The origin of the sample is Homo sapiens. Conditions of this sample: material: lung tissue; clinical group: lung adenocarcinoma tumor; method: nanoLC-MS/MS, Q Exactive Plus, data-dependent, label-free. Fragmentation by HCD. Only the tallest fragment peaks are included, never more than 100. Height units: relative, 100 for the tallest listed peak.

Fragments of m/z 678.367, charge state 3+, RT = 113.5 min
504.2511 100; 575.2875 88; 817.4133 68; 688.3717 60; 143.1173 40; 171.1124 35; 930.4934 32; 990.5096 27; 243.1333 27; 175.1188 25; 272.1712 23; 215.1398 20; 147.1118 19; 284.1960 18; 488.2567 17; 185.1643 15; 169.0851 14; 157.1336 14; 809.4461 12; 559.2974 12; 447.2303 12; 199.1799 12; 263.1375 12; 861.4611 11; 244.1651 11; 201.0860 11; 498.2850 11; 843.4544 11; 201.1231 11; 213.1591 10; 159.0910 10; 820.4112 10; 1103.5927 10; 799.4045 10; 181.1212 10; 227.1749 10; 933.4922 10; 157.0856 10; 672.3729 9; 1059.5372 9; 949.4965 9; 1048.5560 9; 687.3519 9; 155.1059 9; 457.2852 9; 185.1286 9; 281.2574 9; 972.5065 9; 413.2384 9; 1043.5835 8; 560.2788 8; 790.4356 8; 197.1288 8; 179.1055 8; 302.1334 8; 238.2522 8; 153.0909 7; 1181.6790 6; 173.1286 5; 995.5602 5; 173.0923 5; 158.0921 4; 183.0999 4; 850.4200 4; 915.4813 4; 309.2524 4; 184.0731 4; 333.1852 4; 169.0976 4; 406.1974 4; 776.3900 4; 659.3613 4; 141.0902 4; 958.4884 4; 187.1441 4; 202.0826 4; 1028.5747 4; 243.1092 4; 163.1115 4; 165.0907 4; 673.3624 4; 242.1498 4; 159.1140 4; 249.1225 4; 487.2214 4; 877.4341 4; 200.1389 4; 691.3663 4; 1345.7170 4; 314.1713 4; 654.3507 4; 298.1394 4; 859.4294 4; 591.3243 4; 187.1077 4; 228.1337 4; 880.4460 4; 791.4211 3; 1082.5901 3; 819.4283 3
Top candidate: AVLEYLTAEILELAGNASR [confident, 99%]
Share of listed intensity explained: 64%
From protein: Histone H2A type 1-A (H2AC1, Q96QV6)
Organism: Homo sapiens
Marked peaks: 143.12: a2; 157.13: internal LA-CO; 158.09: y1-NH3; 171.11: b2; 173.09: internal TA; 175.12: y1; 185.13: internal LA; 185.16: internal VL-CO; 187.14: internal LT-CO; 197.13: internal LT-H2O; 199.18: internal IL-CO; 201.09: internal AE; 213.16: internal VL; 215.14: internal LT; 227.17: internal IL; 242.15: internal LAG; 243.11: internal AGN; 243.13: internal LE; 284.20: b3; 302.13: internal TAE; 314.17: internal AEI; 333.19: y3; 406.20: internal LEY; 413.24: b4; 447.23: y4; 487.22: y5-NH3; 504.25: y5; 575.29: y6; 688.37: y7; 790.44: b7; 799.40: y8-H2O; 817.41: y8; 843.45: b8-H2O; 861.46: b8; 930.49: y9; 972.51: b9-H2O; 990.51: b9; 1043.58: y10; 1103.59: b10; 1345.72: b12